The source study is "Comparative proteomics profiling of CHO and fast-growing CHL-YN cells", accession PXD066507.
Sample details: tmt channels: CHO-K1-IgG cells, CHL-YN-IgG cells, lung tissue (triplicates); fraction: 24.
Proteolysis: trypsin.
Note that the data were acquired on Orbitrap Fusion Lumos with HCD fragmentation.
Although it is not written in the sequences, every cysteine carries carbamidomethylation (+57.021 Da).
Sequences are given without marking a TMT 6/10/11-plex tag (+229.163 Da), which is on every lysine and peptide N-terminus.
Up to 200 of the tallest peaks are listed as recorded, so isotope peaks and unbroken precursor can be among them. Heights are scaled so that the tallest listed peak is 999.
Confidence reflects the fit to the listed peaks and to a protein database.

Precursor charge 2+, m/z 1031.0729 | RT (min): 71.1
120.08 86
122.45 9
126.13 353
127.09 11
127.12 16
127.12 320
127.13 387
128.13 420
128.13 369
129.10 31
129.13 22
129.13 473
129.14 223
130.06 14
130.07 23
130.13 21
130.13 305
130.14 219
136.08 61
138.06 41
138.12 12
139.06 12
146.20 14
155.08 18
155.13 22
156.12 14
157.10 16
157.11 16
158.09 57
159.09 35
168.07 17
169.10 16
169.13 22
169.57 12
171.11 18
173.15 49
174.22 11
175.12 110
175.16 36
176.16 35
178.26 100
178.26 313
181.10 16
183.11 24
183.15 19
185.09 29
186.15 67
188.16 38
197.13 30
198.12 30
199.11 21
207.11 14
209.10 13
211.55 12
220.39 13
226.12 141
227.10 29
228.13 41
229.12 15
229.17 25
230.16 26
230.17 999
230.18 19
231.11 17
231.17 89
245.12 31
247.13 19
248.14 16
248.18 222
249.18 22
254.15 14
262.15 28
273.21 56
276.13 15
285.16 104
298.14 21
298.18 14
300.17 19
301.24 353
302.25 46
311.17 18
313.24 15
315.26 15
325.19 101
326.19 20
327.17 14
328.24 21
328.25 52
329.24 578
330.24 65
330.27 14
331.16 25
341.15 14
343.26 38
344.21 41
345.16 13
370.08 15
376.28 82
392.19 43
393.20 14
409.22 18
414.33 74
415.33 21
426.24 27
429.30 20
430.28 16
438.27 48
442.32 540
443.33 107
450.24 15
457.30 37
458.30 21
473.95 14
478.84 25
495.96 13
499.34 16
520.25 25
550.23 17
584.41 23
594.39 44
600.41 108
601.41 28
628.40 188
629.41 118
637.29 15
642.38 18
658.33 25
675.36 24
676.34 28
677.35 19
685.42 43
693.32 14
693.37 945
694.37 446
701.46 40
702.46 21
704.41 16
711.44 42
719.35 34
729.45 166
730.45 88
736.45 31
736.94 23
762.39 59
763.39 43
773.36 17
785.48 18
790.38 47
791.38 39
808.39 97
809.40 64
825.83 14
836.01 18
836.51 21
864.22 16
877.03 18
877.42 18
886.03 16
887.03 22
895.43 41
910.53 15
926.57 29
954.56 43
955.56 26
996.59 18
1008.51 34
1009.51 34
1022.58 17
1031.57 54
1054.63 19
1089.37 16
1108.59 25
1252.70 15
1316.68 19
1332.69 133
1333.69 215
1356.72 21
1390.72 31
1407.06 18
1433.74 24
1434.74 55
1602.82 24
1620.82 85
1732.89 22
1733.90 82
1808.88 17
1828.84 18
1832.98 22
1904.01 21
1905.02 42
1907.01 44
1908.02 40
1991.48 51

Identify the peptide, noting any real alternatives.
* VLWTPQVLSN[Deamidated]GVQFSR (confidence 99%)

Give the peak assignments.
y1 (175.12) | y2 (262.15) | y3 (409.22) | y6 (693.37) | y7 (808.39) | y8 (895.43) | y9 (1008.51) | y12 (1332.69) | y13 (1433.74) | y15 (1732.89) | b1 (329.24) | b2 (442.32) | b3 (628.40) | b4 (729.45) | b6 (954.56) | y1-H2O (157.11) | y1-NH3 (158.09) | y2-NH3 (245.12) | y3-NH3 (392.19) | y4-NH3 (520.25) | y6-H2O (675.36) | y6-NH3 (676.34) | y7-H2O (790.38) | y8-H2O (877.42) | y12-NH3++ (658.33) | b4-H2O (711.44) | a1 (301.24) | a2 (414.33) | a3 (600.41) | a4 (701.46) | a6 (926.57) | int GV-CO (129.10) | int GV (157.10) | int TP-CO (171.11) | int TP-H2O (181.10) | int PQ-CO (198.12) | int TP (199.11) | int PQ (226.12) | int QV (228.13) | int QF-CO (248.14) | int QF (276.13) | int GVQ (285.16) | int LW (300.17) | int PQV (325.19) | int TPQ (327.17) | int TPQV (426.24) | int PQVL (438.27) | imm(F) (120.08) | imm(W) (159.09) | tag ion (230.17) | reporter (126.13) | reporter (127.12) | reporter (127.12) | reporter (127.13) | reporter (128.13) | reporter (128.13) | reporter (129.13) | reporter (129.13) | reporter (129.14) | reporter (130.13) | reporter (130.13) | reporter (130.14) | tag ion iso1 (231.17) | a1 iso1 (302.25) | int PQV iso1 (326.19) | b1 iso1 (330.24) | y3-NH3 iso1 (393.20) | a2 iso1 (415.33) | b2 iso1 (443.33) | a3 iso1 (601.41) | b3 iso1 (629.41) | y6-NH3 iso1 (677.35) | y6 iso1 (694.37) | a4 iso1 (702.46) | b4 iso1 (730.45) | y7 iso1 (809.40) | b6 iso1 (955.56) | y9 iso1 (1009.51) | y12 iso1 (1333.69)

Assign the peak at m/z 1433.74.
The annotation at m/z 1433.74 is y13, which stands for the last 13 residues (TPQVLSNGVQFSR), charge 1+.

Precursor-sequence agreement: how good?
Error +2.7 ppm vs. calculated m/z 1031.0702.